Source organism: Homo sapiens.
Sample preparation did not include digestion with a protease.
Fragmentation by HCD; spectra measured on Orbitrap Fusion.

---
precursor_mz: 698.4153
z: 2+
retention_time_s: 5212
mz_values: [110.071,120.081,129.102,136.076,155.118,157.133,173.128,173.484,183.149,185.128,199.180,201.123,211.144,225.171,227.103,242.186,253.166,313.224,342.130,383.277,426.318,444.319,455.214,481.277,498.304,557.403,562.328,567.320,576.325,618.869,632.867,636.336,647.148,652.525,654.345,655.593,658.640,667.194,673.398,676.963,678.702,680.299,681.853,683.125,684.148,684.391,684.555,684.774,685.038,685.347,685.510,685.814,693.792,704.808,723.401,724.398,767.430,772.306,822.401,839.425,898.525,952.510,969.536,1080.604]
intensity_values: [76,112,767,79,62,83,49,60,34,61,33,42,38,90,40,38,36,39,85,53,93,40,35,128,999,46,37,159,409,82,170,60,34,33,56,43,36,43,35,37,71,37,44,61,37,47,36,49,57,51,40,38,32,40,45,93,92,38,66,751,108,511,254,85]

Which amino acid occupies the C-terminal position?
Leucine or isoleucine [L/I].

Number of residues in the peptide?
The peptide has 12 residues.

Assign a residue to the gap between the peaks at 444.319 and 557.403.
For a gap of 113.084, the match is leucine or isoleucine (L/I), with residue mass 113.084.

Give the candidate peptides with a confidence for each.
RIIDPEDLKALL (99%)

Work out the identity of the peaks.
157.133 int. AL-CO, 185.128 int. AL, 227.103 int. PE, 242.186 int. LK, 253.166 b(2)-NH3, 313.224 int. LKA, 342.130 int. DPE, 383.277 b(3), 444.319 y(4), 455.214 int. IDPE, 481.277 b(4)-NH3, 498.304 b(4), 557.403 y(5), 567.320 b(10)-H2O++, 576.325 b(10)++, 632.867 b(11)++, 654.345 int. PEDLKA, 724.398 b(6), 822.401 b(7)-NH3, 839.425 b(7), 898.525 y(8), 952.510 b(8), 1080.604 b(9)

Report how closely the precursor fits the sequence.
The calculated value is m/z 698.4139, and the resulting error is +2.0 ppm.

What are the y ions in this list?
y4, y5 and y8.

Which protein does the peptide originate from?
Bromodomain adjacent to zinc finger domain protein 2B (BAZ2B, Q9UIF8), residues 1720 to 1731.

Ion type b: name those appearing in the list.
b3, b4, b6, b7, b8, b9, b10 and b11.